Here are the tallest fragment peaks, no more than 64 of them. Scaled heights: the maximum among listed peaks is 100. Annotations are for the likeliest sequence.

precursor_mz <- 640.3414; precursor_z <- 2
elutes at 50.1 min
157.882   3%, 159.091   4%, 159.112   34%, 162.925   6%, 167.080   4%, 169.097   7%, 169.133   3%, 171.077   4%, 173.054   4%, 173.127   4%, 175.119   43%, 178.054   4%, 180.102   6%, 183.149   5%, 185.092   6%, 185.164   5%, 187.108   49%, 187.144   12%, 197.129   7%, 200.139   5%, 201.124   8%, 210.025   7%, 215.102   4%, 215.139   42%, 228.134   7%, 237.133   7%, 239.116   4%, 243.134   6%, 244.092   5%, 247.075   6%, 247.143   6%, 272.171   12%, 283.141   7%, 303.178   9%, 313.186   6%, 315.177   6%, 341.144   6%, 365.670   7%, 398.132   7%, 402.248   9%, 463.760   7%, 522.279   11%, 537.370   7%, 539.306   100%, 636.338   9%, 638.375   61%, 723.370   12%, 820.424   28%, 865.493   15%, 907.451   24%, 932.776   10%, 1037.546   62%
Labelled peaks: 175.12 y1 +R | 303.18 y2 +Q | 402.25 y3 +V | 539.31 y4 +H | 638.38 y5 +V | 865.49 y7 +NL | 1037.55 y9 +GD | 243.13 b2 +LE | 522.28 y4-NH3 | 723.37 b7-H2O | 215.14 a2 | 173.05 int. GD | 200.14 int. NL-CO | 228.13 int. NL | 237.13 int. VH
Peptide call: LEGDNLVHVQR, 99%
Monoisotopic mass: 1278.6680 Da; Intensity explained: 54%; Termini: one end was not made by the enzyme; Order taken from the database: L1-E2, G3-D4, N5-L6

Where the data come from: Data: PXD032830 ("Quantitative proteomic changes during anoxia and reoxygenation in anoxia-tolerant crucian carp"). Sample details: organism: Carassius carassius. Digestion enzyme: trypsin. Instrument for these spectra: Q Exactive.